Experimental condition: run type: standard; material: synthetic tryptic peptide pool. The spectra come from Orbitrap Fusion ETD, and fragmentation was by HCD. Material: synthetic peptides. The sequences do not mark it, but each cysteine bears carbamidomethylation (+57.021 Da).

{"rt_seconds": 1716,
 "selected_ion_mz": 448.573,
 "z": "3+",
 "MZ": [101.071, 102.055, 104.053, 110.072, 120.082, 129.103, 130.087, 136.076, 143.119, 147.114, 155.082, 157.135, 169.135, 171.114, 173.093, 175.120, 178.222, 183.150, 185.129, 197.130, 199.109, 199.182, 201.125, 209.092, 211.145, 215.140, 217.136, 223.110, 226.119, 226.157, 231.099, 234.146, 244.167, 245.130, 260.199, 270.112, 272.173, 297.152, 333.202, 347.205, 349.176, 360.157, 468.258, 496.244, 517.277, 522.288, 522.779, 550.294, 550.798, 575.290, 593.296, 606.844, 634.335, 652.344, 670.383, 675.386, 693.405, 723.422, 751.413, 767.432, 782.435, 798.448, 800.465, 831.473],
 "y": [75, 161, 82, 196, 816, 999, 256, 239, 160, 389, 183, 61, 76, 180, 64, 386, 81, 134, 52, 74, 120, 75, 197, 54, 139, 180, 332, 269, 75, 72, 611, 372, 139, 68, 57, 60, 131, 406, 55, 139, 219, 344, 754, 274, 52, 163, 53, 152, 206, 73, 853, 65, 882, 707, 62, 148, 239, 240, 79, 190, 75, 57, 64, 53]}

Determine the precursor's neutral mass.
It comes to 1342.697 Da, via (m/z − 1.00728) × 3.

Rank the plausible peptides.
RPVDPSVPFDSK 99%

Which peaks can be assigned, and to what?
120.082 immonium F | 129.103 y1-H2O | 130.087 y1-NH3 | 147.114 y1 | 169.135 internal-PV-CO | 197.130 internal-PV | 217.136 internal-PF-CO | 226.119 b4-NH3 2+ | 234.146 y2 | 245.130 internal-PF | 297.152 y5 2+ | 349.176 y3 | 360.157 internal-PFD | 468.258 b4 | 496.244 y4 | 575.290 y5-H2O | 593.296 y5 | 634.335 b6-H2O | 652.344 b6 | 723.422 a7 | 751.413 b7

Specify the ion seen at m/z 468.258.
The identity of the m/z 468.258 peak is b4: the first 4 residues (RPVD), charge 1+.